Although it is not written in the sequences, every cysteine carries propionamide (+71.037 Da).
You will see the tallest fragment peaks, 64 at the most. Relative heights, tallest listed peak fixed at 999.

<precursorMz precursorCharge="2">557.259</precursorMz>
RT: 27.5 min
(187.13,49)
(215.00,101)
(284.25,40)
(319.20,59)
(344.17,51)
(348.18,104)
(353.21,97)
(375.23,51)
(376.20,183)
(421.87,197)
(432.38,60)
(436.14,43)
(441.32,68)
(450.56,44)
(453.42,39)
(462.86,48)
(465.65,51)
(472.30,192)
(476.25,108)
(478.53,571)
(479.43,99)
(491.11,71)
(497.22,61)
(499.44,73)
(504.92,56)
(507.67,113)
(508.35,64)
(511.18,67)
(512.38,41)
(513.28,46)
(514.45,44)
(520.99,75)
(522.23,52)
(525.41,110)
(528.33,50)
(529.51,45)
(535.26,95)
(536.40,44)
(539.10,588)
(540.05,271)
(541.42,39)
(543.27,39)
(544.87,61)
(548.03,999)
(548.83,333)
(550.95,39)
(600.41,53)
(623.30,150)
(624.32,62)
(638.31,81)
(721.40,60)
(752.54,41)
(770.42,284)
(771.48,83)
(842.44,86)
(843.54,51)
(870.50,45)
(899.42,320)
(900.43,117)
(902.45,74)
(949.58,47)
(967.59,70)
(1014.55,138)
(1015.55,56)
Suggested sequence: VDEFM(ox)TVEK 0.99
Calculated monoisotopic mass: 1112.5060 Da
Intensity explained: 38%
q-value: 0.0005
Stretches of unproven order: V7-K9
Peaks accounted for:
- a2+, 187.13
- b2+, 215.00
- b3+, 344.17
- y3+, 375.23
- y4+, 476.25
- b4+, 491.11
- y8++, 507.67
- precursor-H2O++, 548.03
- y5+, 623.30
- y5+ M+1, 624.32
- b5+, 638.31
- y6+, 770.42
- y6+ M+1, 771.48
- y7+, 899.42
- y7+ M+1, 900.43
- y8+, 1014.55
- y8+ M+1, 1015.55

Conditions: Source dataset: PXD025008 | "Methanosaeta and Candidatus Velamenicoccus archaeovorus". Conditions of this sample: run type: fraction series; organism: Methanosaeta and Candidatus Velamenicoccus archaeovorus (enrichment culture); material: cells; medium: methanogenic medium with limonene as carbon source; fraction: gel slice 01. enzyme=trypsin. The mass spectrometer used was LTQ Orbitrap Velos, with CID as the fragmentation method. Fragments were measured at unit resolution, so match them within 0.5 m/z.